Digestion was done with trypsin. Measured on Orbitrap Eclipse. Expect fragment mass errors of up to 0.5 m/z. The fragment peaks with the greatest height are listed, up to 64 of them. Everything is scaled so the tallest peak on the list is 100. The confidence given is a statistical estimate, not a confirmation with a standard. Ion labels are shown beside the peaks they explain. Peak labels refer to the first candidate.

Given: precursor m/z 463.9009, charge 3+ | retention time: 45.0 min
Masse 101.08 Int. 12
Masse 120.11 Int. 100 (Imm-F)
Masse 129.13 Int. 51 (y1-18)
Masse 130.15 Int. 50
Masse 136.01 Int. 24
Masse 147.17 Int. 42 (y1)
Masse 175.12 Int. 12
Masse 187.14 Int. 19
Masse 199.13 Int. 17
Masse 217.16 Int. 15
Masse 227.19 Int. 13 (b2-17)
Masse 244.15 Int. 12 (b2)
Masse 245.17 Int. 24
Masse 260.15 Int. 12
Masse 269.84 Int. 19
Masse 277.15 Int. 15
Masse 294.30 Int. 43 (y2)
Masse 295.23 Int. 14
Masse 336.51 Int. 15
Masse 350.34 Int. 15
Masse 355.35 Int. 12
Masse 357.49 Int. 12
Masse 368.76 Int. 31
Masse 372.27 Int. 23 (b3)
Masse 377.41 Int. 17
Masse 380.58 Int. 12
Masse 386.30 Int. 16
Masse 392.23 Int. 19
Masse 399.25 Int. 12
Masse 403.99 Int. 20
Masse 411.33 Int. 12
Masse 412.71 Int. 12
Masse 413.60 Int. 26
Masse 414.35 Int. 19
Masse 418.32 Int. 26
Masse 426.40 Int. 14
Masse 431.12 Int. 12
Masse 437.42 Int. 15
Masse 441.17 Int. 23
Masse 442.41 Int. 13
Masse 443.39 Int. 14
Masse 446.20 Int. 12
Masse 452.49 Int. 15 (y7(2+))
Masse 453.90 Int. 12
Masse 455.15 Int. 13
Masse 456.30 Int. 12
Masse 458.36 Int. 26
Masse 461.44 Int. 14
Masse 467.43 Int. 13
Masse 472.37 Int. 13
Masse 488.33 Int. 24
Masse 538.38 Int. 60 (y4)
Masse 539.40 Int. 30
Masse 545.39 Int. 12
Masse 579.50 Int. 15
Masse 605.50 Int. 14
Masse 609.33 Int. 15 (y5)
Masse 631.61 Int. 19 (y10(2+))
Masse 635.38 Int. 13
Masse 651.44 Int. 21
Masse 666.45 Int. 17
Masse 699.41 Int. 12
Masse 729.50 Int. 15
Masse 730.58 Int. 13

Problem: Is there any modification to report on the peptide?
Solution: Yes. What should be reported: oxidation on M5.

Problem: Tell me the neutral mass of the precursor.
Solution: 1388.681 Da, from (m/z − 1.00728) × 3.

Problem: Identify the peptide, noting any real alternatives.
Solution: KDKDM[Oxidation]FAPFFK (confident)

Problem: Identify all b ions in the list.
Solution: b2 and b3.

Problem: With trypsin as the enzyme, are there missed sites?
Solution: Uncut after K1 and K3; total 2.

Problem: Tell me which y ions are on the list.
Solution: y1, y2, y4, y5, y7 and y10.

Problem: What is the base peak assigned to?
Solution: The ion at m/z 120.11 is Imm-F, corresponding to the immonium ion of phenylalanine.